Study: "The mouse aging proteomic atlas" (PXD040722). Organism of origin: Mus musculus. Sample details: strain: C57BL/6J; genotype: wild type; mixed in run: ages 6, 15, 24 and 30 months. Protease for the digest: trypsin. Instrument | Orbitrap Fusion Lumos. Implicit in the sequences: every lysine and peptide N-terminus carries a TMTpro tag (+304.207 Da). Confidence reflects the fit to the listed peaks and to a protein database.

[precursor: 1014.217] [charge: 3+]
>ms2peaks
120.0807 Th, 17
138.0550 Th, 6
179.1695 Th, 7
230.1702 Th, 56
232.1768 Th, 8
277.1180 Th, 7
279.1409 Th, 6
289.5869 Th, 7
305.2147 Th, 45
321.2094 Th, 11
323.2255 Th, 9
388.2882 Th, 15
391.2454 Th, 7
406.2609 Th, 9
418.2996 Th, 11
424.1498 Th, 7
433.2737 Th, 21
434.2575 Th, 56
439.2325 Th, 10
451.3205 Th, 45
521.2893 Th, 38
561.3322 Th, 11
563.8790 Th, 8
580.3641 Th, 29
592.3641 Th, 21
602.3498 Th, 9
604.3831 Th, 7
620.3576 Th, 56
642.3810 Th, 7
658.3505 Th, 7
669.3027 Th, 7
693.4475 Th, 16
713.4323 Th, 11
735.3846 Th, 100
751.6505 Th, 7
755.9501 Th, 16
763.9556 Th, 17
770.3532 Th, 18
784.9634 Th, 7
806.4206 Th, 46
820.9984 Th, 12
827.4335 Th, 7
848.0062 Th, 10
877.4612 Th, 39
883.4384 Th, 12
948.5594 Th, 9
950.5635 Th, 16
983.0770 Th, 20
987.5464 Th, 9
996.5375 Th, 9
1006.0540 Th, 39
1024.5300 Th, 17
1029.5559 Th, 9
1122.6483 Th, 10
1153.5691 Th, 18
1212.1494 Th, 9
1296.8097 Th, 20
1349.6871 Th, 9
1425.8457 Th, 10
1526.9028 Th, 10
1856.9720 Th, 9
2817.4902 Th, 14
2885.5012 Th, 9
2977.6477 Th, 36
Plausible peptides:
1. ESVN[+0.9840]AAFEM[+15.9949]TLTEGNKLEK | confident, 99%
Elemental formula: C114[13C]21H221N25[15N]6O44S
Explained intensity: 56%
From protein: Enoyl-CoA hydratase, mitochondrial (Echs1, Q8BH95)
Observed mass: 3039.629 Da
Order not shown by the fragments: M9-L11, G14-K16
Ion assignments: 735.38: b4, 434.26: b1, 620.36: b3, 806.42: b5, 305.21: whole tag, 451.32: y1, 877.46: b6, 521.29: b2, 580.36: y2, 592.36: a3, 1296.81: y6, 1153.57: b8, 120.08: Imm-F, 763.96: y8(2+), 1024.53: b7, 693.45: y3, 713.43: y7(2+), 1425.85: y7, 1526.90: y8, 406.26: a1, 602.35: b3-H2O, 996.54: a7, 277.12: FE internal